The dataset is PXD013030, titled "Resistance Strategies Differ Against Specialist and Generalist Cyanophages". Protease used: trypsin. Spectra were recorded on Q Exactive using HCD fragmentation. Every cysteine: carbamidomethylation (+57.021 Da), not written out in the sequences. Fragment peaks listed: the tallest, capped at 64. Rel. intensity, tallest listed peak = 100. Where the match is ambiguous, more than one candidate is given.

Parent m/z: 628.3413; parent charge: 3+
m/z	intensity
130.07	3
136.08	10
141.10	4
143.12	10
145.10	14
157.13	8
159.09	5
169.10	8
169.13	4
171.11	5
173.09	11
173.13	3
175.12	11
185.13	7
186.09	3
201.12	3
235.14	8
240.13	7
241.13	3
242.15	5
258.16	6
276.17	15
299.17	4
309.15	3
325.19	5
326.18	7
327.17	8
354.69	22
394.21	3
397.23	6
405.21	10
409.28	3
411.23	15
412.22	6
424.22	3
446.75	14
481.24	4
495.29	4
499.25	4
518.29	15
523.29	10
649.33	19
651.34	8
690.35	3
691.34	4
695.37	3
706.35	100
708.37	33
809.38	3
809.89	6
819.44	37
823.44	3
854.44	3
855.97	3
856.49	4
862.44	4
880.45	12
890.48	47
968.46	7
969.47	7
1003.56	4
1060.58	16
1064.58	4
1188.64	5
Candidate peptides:
* TAPAASPVQGIALGMIETR - 99%
Calculated mass: 1881.9982 Da | Bond coverage: 14 of 18 | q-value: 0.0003 | Neutral mass: 1882.002 Da | Residues the ladder does not order: T1-A2, P3-A5, P7-V8
Identified fragments: [(175.12, "y1"), (276.17, "y2"), (405.21, "y3"), (518.29, "y4"), (649.33, "y5"), (706.35, "y6"), (819.44, "y7"), (890.48, "y8"), (1003.56, "y9"), (1060.58, "y10"), (1188.64, "y11"), (855.97, "y17++"), (173.09, "b2"), (412.22, "b5"), (499.25, "b6"), (695.37, "b8"), (823.44, "b9"), (880.45, "b10"), (1064.58, "b12"), (394.21, "b5-H2O"), (481.24, "b6-H2O"), (862.44, "b10-H2O"), (145.10, "a2"), (242.15, "a3"), (141.10, "int(AP-CO)"), (143.12, "int(GI-CO)"), (157.13, "int(IA-CO)"), (169.10, "int(AP)"), (171.11, "int(GI)"), (185.13, "int(IA)"), (186.09, "int(QG)"), (240.13, "int(APA)"), (299.17, "int(QGI)"), (325.19, "int(PVQ)"), (327.17, "int(PAAS)"), (424.22, "int(PAASP)"), (495.29, "int(PVQGI)"), (523.29, "int(PAASPV)")]